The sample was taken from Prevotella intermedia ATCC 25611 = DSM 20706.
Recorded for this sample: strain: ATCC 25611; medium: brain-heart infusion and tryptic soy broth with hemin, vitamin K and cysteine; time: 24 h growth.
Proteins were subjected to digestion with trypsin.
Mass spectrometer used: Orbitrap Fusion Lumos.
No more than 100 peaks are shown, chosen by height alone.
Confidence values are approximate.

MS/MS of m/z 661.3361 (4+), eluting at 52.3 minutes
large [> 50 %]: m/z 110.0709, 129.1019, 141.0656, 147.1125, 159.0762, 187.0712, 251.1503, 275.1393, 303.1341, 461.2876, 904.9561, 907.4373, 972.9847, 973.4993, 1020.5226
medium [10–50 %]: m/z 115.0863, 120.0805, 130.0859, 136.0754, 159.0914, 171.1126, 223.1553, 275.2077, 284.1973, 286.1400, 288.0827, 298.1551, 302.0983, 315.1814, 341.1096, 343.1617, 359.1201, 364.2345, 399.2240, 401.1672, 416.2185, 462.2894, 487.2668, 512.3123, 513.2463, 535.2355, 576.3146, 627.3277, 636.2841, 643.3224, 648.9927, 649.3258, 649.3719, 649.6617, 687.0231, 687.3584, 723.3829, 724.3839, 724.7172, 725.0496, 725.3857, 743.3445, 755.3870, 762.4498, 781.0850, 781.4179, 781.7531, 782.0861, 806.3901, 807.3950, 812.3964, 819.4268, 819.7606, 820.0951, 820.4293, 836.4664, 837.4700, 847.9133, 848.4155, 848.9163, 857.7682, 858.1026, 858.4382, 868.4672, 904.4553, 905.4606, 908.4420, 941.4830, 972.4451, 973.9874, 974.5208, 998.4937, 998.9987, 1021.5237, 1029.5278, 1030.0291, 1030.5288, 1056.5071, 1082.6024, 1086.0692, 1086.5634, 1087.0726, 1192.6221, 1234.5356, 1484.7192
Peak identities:
147.1125	y1
275.2077	y2
461.2876	y3
576.3146	y4
723.3829	y5
836.4664	y6
487.2668	y7²⁺
812.3964	y12²⁺
847.9133	y13²⁺
904.4553	y14²⁺
972.9847	y15²⁺
648.9927	y15³⁺
1029.5278	y16²⁺
1086.0692	y17²⁺
781.0850	y19³⁺
819.4268	y20³⁺
857.7682	y21³⁺
187.0712	b2
302.0983	b3
359.1201	b4
129.1019	y1-H2O
130.0859	y1-NH3
1020.5226	y16-H2O²⁺
341.1096	b4-H2O
159.0762	a2
171.1126	int(GI)
223.1553	int(LH-CO)
251.1503	int(LH)
284.1973	int(GIL)
286.1400	int(DGI)
288.0827	int(DDG)
315.1814	int(WK)
364.2345	int(LLH)
399.2240	int(DGIL)
401.1672	int(DDGI)
513.2463	int(HIFD)
110.0709	imm. H
120.0805	imm. F
136.0754	imm. Y
159.0914	imm. W
462.2894	y3+i
649.3258	y15³⁺+i
649.6617	y15³⁺+2i
781.4179	y19³⁺+i
781.7531	y19³⁺+2i
782.0861	y19³⁺+3i
819.7606	y20³⁺+i
820.0951	y20³⁺+2i
820.4293	y20³⁺+3i
837.4700	y6+i
848.4155	y13²⁺+i
848.9163	y13²⁺+2i
858.1026	y21³⁺+i
858.4382	y21³⁺+2i
904.9561	y14²⁺+i
905.4606	y14²⁺+2i
1030.0291	y16²⁺+i
1030.5288	y16²⁺+2i
1086.5634	y17²⁺+i
1087.0726	y17²⁺+2i
Best hit: ADDGILLHLATEEYQHIFDWKK
Probability: 0.99
Formula: C122H180N30O36
Theoretical neutral mass: 2641.3177 Da
Mass error: -0.9 ppm
Cleavages seen: 17 of 21
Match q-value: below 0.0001
Neutral mass: 2641.315 Da
Residues whose order the peaks leave open: T11-Q15